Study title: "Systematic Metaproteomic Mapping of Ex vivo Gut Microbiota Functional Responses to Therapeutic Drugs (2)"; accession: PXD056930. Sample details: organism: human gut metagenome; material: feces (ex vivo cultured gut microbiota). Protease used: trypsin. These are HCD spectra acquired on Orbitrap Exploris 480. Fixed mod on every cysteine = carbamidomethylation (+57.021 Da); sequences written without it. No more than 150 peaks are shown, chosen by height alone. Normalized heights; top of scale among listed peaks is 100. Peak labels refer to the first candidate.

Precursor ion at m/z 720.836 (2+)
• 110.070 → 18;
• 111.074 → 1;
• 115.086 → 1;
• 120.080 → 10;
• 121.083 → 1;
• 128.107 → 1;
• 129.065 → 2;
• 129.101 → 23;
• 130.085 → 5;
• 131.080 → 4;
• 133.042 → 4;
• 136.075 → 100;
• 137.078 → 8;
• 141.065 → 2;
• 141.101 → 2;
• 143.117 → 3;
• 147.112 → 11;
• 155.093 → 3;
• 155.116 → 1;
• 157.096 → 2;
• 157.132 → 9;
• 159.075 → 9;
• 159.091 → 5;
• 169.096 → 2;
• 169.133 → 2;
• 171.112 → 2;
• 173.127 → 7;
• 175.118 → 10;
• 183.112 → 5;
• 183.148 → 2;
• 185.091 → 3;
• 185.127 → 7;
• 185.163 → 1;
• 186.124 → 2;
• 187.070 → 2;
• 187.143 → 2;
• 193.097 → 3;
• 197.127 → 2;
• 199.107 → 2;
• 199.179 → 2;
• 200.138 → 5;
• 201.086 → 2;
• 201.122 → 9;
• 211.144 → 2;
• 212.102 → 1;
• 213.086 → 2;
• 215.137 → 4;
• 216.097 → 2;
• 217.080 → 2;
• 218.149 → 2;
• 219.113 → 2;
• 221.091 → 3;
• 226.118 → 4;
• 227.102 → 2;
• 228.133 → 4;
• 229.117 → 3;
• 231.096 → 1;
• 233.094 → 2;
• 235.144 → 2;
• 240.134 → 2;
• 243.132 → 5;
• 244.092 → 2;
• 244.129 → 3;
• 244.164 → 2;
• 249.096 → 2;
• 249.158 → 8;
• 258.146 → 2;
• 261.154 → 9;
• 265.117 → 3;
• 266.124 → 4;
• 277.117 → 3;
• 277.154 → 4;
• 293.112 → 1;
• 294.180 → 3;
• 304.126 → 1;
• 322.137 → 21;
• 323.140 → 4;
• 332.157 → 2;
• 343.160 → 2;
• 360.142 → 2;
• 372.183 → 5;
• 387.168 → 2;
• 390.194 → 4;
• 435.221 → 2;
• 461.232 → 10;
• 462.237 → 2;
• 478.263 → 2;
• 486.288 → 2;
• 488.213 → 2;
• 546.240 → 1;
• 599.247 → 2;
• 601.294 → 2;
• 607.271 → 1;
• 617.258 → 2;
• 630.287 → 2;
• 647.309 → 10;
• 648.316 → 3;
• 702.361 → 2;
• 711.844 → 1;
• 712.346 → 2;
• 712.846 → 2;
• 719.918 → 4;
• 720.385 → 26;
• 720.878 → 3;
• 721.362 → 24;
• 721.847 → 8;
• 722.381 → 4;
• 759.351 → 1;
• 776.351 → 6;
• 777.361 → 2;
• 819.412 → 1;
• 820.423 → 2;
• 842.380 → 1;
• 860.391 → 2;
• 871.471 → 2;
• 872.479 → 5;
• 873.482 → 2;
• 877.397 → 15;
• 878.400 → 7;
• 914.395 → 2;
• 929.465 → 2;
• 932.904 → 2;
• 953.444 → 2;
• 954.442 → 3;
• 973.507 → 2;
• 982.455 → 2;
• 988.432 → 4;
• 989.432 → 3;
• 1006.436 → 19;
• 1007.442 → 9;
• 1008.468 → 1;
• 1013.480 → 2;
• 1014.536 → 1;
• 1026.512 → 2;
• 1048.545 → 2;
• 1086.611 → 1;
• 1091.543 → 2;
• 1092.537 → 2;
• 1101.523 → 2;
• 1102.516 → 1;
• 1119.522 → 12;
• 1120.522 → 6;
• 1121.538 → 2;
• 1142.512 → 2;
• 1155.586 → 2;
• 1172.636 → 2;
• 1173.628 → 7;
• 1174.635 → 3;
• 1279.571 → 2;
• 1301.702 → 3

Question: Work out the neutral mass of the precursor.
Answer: 1439.657 Da, calculated as (m/z − 1.00728) × 2.

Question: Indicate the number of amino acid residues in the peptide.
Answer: It has 12 residues.

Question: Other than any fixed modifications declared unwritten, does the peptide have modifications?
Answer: Modifications to report: none.

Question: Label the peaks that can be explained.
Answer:
136.075,immonium Y
129.101,y1-H2O
322.137,b3
1006.436,y8
877.397,y7
1119.522,y9
147.112,y1
647.309,y5
461.232,y4
261.154,y2
159.075,b2
1007.442,y8 isotope
137.078,immonium Y isotope
249.158,int(YL-CO)
878.400,y7 isotope
1120.522,y9 isotope
776.351,y6
159.091,immonium W
372.183,y3-H2O
130.085,y1-NH3
243.132,int(LE)
215.137,int(LE-CO)
988.432,y8-H2O
390.194,y3
323.140,b3 isotope
131.080,a2
277.154,int(YL)
989.432,y8-H2O isotope
221.091,int(GY)
193.097,int(GY-CO)
244.129,y2-NH3
648.316,y5 isotope
201.086,int(AE)
462.237,y4 isotope
216.097,int(EN-CO)
244.092,int(EN)
435.221,b4
213.086,int(ET-H2O)
630.287,y5-NH3
488.213,int(TEWA)
141.065,b2-H2O
777.361,y6 isotope
304.126,b3-H2O
231.096,int(ET)

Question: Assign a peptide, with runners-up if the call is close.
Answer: TGYLETEWAENK (99%)

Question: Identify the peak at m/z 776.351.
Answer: The ion at m/z 776.351 is y6, corresponding to the last 6 residues (EWAENK), charge 1+.

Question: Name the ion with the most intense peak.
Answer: That peak, m/z 136.075, is immonium Y: the immonium ion of tyrosine.

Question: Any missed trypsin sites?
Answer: Zero missed sites.